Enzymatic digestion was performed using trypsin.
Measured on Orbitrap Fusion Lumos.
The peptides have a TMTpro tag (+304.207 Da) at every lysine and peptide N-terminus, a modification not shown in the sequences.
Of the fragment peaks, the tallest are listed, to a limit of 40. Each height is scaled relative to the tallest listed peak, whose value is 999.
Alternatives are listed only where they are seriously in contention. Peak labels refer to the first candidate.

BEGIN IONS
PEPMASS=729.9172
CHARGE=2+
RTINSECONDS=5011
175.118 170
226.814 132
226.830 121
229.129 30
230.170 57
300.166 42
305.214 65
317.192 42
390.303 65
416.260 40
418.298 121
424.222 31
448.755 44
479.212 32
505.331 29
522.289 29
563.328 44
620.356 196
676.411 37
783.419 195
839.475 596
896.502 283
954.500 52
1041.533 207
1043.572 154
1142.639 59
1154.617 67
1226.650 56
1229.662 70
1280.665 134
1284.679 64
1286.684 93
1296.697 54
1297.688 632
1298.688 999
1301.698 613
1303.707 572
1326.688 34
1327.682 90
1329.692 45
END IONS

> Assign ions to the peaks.
- 175.118: y1 +R
- 317.192: y3 +AA
- 416.260: y4 +V
- 563.328: y5 +F
- 676.411: y6 +L
- 839.475: y7 +Y
- 954.500: y8 +D
- 1041.533: y9 +S
- 418.298: b1 +L
- 505.331: b2 +S
- 620.356: b3 +D
- 783.419: b4 +Y
- 896.502: b5 +L
- 1043.572: b6 +F
- 1142.639: b7 +V
- 229.129: y2-NH3
- 300.166: y3-NH3
- 390.303: a1
- 424.222: int(YLF)
- 479.212: int(SDYL)
- 305.214: cleaved tag

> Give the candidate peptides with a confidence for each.
LSDYLFVAAR
Match confidence: confident, 99%

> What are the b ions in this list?
b1, b2, b3, b4, b5, b6 and b7.

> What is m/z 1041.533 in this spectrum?
m/z 1041.533 represents y9, namely the last 9 residues (SDYLFVAAR), charge 1+.

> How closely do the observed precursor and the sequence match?
theoretical_mz=729.9174; error=-0.3 ppm.